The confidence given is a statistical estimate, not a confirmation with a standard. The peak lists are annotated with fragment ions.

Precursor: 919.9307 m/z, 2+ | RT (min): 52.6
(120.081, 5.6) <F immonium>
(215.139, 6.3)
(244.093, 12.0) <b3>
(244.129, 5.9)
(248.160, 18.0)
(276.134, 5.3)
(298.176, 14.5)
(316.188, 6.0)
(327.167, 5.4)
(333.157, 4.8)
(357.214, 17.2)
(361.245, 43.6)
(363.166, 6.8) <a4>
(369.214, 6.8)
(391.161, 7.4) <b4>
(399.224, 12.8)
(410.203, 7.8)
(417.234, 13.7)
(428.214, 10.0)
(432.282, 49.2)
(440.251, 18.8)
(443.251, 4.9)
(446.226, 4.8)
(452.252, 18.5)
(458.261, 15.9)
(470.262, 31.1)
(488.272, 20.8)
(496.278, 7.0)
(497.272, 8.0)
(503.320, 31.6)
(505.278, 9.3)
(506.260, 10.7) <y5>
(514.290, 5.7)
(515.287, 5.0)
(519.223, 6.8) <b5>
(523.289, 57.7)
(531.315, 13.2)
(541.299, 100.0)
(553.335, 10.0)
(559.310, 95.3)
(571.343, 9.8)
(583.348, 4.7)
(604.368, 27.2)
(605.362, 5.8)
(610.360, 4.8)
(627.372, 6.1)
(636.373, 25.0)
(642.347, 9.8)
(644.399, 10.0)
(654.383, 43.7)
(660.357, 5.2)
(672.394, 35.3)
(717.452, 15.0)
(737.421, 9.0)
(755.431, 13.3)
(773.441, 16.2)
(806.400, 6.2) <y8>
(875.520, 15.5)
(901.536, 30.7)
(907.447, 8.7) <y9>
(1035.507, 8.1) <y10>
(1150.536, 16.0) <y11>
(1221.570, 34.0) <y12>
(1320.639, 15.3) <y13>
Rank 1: DAGFQVADQTNSVNSSAK
Confidence: fairly high
Calculated mass: 1837.8442 Da
Precursor mass error: +1.4 ppm
Backbone bonds with an ion: 9 of 17
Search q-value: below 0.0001
Protein's organism: Mycobacterium tuberculosis
Measured neutral mass: 1837.847 Da

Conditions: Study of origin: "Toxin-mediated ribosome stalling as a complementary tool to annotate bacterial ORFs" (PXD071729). Biological source: Mycobacterium tuberculosis H37Rv. Protease used: trypsin. The peptides were measured on Orbitrap Eclipse.